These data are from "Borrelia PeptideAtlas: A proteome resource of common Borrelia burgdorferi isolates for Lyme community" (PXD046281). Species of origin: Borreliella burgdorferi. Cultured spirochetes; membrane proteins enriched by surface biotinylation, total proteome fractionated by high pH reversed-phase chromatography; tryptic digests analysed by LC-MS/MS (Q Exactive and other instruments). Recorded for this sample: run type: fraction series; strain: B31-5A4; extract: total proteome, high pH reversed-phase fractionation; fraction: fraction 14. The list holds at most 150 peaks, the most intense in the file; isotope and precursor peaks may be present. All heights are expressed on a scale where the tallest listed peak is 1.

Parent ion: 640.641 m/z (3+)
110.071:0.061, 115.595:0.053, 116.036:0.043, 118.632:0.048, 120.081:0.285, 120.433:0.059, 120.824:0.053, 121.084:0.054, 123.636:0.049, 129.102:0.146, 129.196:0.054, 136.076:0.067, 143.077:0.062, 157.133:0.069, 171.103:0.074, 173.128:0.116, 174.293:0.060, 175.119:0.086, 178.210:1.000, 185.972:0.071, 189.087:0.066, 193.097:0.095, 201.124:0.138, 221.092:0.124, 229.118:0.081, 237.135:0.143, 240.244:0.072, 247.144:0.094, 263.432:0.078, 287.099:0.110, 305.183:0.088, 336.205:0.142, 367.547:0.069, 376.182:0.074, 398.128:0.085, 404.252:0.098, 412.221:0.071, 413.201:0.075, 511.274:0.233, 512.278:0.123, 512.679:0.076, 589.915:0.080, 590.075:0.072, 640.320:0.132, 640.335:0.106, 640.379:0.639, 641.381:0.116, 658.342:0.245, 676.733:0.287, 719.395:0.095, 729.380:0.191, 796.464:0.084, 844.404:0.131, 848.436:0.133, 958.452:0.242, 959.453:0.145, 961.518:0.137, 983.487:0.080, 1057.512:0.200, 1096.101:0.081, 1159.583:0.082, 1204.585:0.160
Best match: LSENGDVFVNDAFGAAHR via the M+1 peak [very likely, 85%]
Mods: none | Calculated monoisotopic mass: 1917.8969 Da | Explained intensity: 31% | Backbone bonds with an ion: 9 of 17 | Order not shown by the fragments: L1-S2, E3-V7, G14-H17
Fragment annotation: 175.119 y1; 511.274 y5; 658.342 y6; 729.380 y7; 844.404 y8; 958.452 y9; 1057.512 y10; 1204.585 y11; 201.124 b2; 173.128 a2; 287.099 int NGD; 110.071 imm. H; 120.081 imm. F; 121.084 imm. F isotope; 512.278 y5 isotope; 959.453 y9 isotope